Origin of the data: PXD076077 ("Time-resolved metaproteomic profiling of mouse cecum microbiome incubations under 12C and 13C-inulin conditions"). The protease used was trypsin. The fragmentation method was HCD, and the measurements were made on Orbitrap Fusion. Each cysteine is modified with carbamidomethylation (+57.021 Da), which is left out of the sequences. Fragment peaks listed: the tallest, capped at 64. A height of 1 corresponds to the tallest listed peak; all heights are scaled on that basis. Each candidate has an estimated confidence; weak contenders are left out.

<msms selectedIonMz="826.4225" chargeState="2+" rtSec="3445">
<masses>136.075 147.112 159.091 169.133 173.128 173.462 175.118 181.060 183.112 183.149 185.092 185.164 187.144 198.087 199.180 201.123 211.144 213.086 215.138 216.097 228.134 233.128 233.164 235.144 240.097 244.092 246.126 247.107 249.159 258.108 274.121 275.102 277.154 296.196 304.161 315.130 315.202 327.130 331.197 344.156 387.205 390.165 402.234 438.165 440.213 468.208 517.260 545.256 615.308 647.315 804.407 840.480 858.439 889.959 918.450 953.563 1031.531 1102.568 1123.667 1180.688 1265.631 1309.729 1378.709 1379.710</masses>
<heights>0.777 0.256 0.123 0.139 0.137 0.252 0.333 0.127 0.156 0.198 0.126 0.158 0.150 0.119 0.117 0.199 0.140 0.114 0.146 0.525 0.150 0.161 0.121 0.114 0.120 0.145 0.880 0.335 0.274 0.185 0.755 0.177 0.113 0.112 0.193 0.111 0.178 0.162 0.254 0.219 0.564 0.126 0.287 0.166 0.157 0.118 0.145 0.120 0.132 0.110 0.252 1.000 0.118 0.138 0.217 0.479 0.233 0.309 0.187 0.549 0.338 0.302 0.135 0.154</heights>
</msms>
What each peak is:
136.075  immonium Y
147.112  y1
246.126  a2
274.121  b2
387.205  b3
804.407  y8
918.450  y9
1031.531  y10
1102.568  y11
1265.631  y12
1378.709  y13
1379.710  y13 M+1
Candidate peptides:
#1 CLLYALNGGVDEVTK 0.99
Monoisotopic mass: 1650.8287 Da
Error: +1.1 ppm
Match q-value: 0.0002
Residues the ladder does not order: C1-L2, G8-T14
Looks chimeric with: SQQEGGILPLLDSPAK (2+), giving b2 216.097, y3 315.202, b3 344.156, y4 402.234, y5 517.260, y8 840.480, y9 953.563, y11 1123.667, y12 1180.688, y13 1309.729